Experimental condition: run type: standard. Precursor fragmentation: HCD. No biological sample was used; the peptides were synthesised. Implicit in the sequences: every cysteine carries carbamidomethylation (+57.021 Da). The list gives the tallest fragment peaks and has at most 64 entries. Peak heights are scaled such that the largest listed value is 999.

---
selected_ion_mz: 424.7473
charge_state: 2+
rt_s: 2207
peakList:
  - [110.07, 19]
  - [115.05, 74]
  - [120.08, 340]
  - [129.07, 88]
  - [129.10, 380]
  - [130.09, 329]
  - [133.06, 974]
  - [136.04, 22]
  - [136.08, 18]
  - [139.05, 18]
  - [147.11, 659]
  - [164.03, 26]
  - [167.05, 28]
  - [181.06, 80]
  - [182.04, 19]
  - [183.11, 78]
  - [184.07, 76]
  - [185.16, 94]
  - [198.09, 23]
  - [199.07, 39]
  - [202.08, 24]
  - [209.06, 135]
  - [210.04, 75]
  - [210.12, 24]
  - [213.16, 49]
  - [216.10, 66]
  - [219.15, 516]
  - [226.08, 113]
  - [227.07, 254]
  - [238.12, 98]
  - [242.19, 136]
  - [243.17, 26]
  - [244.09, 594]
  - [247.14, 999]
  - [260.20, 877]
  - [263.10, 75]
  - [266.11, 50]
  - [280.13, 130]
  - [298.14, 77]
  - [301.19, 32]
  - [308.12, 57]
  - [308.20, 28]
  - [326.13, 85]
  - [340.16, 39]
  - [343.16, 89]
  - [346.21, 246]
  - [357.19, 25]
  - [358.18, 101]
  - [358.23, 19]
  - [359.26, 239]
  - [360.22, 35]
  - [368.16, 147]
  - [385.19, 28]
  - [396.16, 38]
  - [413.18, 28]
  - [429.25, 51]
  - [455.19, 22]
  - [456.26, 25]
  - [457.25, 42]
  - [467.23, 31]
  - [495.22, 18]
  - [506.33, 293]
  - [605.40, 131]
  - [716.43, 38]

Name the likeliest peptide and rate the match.
DQVFVLK
Conf.: secure, 99%

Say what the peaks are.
{"247.14": "int. VF", "260.20": "y(2)+", "147.11": "y(1)+", "244.09": "b(2)+", "219.15": "int. VF-CO", "129.10": "y(1)-H2O+", "120.08": "imm. F", "130.09": "y(1)-NH3+", "506.33": "y(4)+", "227.07": "b(2)-NH3+", "346.21": "int. VFV", "359.26": "y(3)+", "242.19": "y(2)-H2O+", "605.40": "y(5)+", "226.08": "b(2)-H2O+", "185.16": "int. VL-CO", "343.16": "b(3)+", "326.13": "b(3)-NH3+", "216.10": "a(2)+", "213.16": "int. VL", "716.43": "y(6)-NH3+", "243.17": "y(2)-NH3+"}

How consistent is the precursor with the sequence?
theoretical_mz=424.7475; error=-0.4 ppm.

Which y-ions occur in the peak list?
y1, y2, y3, y4 and y5.

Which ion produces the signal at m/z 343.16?
The signal at m/z 343.16 is annotated b(3)+: the first 3 residues (DQV), charge 1+.

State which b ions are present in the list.
b2 and b3.